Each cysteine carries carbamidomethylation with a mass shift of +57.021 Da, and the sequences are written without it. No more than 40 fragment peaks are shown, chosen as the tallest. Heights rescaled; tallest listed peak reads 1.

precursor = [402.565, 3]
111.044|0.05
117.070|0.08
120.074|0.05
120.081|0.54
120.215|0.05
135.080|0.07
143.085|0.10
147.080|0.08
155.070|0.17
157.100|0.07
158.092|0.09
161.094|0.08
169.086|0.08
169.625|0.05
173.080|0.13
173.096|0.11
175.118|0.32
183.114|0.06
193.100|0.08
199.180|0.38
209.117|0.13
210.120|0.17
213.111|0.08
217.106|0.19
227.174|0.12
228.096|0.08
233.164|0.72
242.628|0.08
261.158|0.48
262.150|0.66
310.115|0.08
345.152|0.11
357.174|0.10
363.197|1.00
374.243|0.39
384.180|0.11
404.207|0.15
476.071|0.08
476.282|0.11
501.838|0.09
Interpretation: FILLENLTSR (firm, 99%)
Elemental formula: C55H92N14O16
Intensity explained: 66%
Bonds covered: 6 of 9
Source protein: Inositol hexakisphosphate kinase 2 (IP6K2, Q9UHH9)
Residues: 203-212
Organism: Homo sapiens
Stretches of unproven order: F1-I2, L4-N6
Assigned peaks:
175.118	y1 +R
262.150	y2 +S
363.197	y3 +T
476.282	y4 +L
261.158	b2 +FI
374.243	b3 +L
158.092	y1-17
173.096	y3-18(2+)
233.164	a2
199.180	internal IL-28
227.174	internal IL
357.174	internal LEN
120.081	imm F

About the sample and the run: The sample originates from Homo sapiens. The protease used was trypsin. The method of fragmentation was HCD.